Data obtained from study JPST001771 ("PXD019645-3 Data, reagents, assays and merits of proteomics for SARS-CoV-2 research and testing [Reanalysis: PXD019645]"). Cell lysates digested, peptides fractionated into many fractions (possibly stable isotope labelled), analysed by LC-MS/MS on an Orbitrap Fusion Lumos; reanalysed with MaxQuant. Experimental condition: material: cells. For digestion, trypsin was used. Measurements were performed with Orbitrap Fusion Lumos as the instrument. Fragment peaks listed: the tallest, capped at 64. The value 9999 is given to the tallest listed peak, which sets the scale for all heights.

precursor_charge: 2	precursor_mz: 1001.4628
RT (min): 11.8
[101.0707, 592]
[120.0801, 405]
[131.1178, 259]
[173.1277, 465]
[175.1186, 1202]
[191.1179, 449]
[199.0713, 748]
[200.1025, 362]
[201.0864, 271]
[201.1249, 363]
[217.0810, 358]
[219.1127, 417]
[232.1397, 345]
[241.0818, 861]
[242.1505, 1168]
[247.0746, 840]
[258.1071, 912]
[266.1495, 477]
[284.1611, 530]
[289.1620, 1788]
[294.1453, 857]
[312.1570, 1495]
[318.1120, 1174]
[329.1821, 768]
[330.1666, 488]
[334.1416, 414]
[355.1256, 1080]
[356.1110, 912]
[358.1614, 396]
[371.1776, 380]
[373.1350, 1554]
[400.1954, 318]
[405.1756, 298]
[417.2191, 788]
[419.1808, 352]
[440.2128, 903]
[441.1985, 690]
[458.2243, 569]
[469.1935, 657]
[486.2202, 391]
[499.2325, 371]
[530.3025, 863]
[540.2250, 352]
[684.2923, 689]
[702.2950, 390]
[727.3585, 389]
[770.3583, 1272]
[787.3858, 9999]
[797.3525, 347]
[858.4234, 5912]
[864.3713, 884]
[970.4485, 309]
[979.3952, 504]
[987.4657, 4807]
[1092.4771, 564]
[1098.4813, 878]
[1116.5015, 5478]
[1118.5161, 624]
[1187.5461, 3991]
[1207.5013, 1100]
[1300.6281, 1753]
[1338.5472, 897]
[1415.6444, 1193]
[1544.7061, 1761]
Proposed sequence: ESIQEDLAEEAPC(cam)LQGGR (0.99)
Modifications: carbamidomethylation on C13; Molecular formula: C81H132N24O33S; Calculated monoisotopic mass: 2000.9109 Da; Mass error: +0.1 ppm; Matched intensity: 77%; Cleavages seen: 15 of 17
Fragment assignments:
[101.0707, 592] Q immonium
[120.0801, 405] ?
[131.1178, 259] ?
[173.1277, 465] internal SI-CO
[175.1186, 1202] y1
[191.1179, 449] ?
[199.0713, 748] b2-H2O
[200.1025, 362] ?
[201.0864, 271] internal AE
[201.1249, 363] internal SI
[217.0810, 358] b2
[219.1127, 417] ?
[232.1397, 345] y2
[241.0818, 861] ?
[242.1505, 1168] internal IQ
[247.0746, 840] ?
[258.1071, 912] internal QE
[266.1495, 477] ?
[284.1611, 530] ?
[289.1620, 1788] y3
[294.1453, 857] ?
[312.1570, 1495] b3-H2O
[318.1120, 1174] ?
[329.1821, 768] internal SIQ
[330.1666, 488] b3
[334.1416, 414] ?
[355.1256, 1080] internal QED-H2O
[356.1110, 912] ?
[358.1614, 396] internal EDL
[371.1776, 380] ?
[373.1350, 1554] internal QED
[400.1954, 318] y4-NH3
[405.1756, 298] ?
[417.2191, 788] y4
[419.1808, 352] ?
[440.2128, 903] b4-H2O
[441.1985, 690] b4-NH3
[458.2243, 569] b4
[469.1935, 657] ?
[486.2202, 391] internal IQED
[499.2325, 371] internal PC(cam)LQ
[530.3025, 863] y5
[540.2250, 352] ?
[684.2923, 689] ?
[702.2950, 390] b6
[727.3585, 389] ?
[770.3583, 1272] y7-NH3
[787.3858, 9999] y7
[797.3525, 347] ?
[858.4234, 5912] y8
[864.3713, 884] ?
[970.4485, 309] y9-NH3
[979.3952, 504] ?
[987.4657, 4807] y9
[1092.4771, 564] ?
[1098.4813, 878] ?
[1116.5015, 5478] y10
[1118.5161, 624] ?
[1187.5461, 3991] y11
[1207.5013, 1100] ?
[1300.6281, 1753] y12
[1338.5472, 897] ?
[1415.6444, 1193] y13
[1544.7061, 1761] y14